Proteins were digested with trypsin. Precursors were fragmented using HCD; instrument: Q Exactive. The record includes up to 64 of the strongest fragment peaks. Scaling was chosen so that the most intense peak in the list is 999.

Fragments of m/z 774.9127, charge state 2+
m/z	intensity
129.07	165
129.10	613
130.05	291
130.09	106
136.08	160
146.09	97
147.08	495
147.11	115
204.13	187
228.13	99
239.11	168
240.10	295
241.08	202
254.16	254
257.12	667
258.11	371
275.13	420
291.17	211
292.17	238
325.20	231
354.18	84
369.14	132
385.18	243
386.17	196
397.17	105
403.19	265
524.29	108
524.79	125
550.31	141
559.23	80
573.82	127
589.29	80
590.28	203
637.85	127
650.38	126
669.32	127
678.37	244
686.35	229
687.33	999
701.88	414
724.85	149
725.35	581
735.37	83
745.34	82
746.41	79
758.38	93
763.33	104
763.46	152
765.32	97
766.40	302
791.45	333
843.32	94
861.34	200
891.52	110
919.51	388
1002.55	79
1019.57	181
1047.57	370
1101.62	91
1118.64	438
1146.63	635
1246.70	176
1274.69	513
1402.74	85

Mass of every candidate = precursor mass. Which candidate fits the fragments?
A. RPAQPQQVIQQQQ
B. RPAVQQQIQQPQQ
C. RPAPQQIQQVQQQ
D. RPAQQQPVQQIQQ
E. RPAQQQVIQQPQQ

C; RPAPQQIQQVQQQ. The number of matched b and y ions is 13 for A, 8 for B, 18 for C, 8 for D and 8 for E.

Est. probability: 0.99
Ion assignments:
147.08 y_1
275.13 y_2
403.19 y_3
758.38 y_6
254.16 b_2
325.20 b_3
550.31 b_5
678.37 b_6
791.45 b_7
919.51 b_8
1047.57 b_9
524.29 b_9++
1146.63 b_10
573.82 b_10++
1274.69 b_11
637.85 b_11++
1402.74 b_12
701.88 b_12++
129.07 y_1-H2O
130.05 y_1-NH3
257.12 y_2-H2O
258.11 y_2-NH3
385.18 y_3-H2O
386.17 y_3-NH3
763.46 a_7
891.52 a_8
1019.57 a_9
1118.64 a_10
1246.70 a_11
766.40 parent-NH3++
228.13 internal QV
354.18 internal PQQ
524.79 b_9++ iso1